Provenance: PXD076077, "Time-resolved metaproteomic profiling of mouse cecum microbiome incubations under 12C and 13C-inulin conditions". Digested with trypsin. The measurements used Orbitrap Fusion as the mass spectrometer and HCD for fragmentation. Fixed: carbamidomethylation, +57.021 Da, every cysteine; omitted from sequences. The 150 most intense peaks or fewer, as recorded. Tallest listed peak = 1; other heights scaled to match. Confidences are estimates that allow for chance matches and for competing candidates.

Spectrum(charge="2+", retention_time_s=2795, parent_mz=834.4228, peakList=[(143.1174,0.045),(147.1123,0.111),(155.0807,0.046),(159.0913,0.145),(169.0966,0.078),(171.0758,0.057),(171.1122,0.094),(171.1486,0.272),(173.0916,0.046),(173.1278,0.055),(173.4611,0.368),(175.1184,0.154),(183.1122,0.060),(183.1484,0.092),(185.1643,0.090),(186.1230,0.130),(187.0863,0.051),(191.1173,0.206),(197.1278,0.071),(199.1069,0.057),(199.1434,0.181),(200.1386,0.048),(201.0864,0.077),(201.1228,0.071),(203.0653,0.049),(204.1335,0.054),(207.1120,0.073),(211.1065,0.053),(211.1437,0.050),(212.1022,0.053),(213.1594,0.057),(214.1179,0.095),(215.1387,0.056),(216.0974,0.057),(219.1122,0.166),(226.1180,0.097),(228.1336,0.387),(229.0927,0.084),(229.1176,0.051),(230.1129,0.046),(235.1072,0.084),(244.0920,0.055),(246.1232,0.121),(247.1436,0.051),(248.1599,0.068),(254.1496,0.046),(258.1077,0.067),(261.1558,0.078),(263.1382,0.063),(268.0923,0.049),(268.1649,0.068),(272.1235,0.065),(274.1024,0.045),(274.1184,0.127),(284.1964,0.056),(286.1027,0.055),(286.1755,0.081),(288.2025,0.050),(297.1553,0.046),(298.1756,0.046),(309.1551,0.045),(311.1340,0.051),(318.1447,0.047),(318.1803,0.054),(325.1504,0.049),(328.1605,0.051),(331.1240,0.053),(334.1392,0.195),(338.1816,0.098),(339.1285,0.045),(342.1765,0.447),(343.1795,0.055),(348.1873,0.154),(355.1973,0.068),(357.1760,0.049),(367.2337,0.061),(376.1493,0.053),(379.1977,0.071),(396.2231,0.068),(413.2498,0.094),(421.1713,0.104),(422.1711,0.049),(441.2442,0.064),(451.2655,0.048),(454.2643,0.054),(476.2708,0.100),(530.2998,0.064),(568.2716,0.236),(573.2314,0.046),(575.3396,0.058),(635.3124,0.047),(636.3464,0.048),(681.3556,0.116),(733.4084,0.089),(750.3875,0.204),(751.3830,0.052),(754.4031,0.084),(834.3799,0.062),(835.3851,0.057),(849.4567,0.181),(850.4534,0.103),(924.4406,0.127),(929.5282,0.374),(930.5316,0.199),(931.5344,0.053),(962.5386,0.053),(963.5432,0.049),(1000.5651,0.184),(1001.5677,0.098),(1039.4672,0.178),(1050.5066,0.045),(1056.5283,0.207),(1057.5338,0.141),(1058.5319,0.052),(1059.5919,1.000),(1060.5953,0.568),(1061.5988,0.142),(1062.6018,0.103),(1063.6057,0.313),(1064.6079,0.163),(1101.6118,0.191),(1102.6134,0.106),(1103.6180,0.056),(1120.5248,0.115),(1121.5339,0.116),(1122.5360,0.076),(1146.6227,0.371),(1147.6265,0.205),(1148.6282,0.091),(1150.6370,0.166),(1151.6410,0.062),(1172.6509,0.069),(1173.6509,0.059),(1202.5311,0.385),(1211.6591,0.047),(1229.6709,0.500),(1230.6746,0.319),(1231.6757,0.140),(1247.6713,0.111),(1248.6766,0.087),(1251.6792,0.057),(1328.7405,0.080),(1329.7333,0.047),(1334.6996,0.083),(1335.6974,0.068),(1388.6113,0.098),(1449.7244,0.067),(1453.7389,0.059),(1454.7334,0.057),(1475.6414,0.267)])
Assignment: FADSTSPIVNNALYR
Confidence: almost certain, 99%
Modifications: none
Formula: C74H114N20O24
Calculated mass: 1666.8315 Da
Precursor error: -0.3 ppm
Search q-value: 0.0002
Order taken from the database: F1-A2, N11-A12
What each peak is: 175.1184 (y(1)+), 338.1816 (y(2)+), 451.2655 (y(3)+), 636.3464 (y(5)+), 750.3875 (y(6)+), 849.4567 (y(7)+), 962.5386 (y(8)+), 1059.5919 (y(9)+), 530.2998 (y(9)++), 1146.6227 (y(10)+), 1247.6713 (y(11)+), 1334.6996 (y(12)+), 1449.7244 (y(13)+), 219.1122 (b(2)+), 334.1392 (b(3)+), 421.1713 (b(4)+), 1229.6709 (y(11)-H2O+), 191.1173 (a(2)+), 274.1024 (internal ADS), 298.1756 (internal SPI), 328.1605 (internal VNN), 441.2442 (internal IVNN), 422.1711 (b(4)+ M+1), 850.4534 (y(7)+ M+1), 963.5432 (y(8)+ M+1), 1060.5953 (y(9)+ M+1), 1061.5988 (y(9)+ M+2), 1062.6018 (y(9)+ M+3), 1147.6265 (y(10)+ M+1), 1148.6282 (y(10)+ M+2), 1230.6746 (y(11)-H2O+ M+1), 1231.6757 (y(11)-H2O+ M+2), 1248.6766 (y(11)+ M+1), 1335.6974 (y(12)+ M+1)